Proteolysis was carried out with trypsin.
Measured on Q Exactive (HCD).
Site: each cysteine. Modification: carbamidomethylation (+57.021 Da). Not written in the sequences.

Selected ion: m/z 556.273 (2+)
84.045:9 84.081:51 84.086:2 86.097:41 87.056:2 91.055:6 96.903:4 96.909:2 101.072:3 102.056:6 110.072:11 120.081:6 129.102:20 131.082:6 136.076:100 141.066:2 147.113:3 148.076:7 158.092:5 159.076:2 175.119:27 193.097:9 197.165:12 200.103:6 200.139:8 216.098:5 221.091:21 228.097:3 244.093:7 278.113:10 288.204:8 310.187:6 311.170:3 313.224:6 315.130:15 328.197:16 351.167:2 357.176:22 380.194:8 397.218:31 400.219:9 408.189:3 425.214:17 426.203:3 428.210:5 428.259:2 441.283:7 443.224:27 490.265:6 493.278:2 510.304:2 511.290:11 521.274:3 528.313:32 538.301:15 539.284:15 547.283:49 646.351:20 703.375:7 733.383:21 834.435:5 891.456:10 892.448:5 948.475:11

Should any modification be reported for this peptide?
The answer is no.

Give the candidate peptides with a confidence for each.
YGGTSVGSVER
Chance of being right: 0.99

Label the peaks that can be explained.
mz,ion
136.076,Y immonium
547.283,y5
175.119,y1
221.091,b2
733.383,y7
646.351,y6
948.475,y10
278.113,b3
891.456,y9
84.045,E-H2O immonium
193.097,a2
102.056,E immonium
490.265,y4
834.435,y8
158.092,y1-NH3
216.098,internal GGT

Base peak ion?
m/z 136.076, ion Y immonium, the immonium ion of tyrosine.

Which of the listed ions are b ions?
b2 and b3.

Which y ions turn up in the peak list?
y1, y4, y5, y6, y7, y8, y9 and y10.

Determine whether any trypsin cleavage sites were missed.
Count: 0.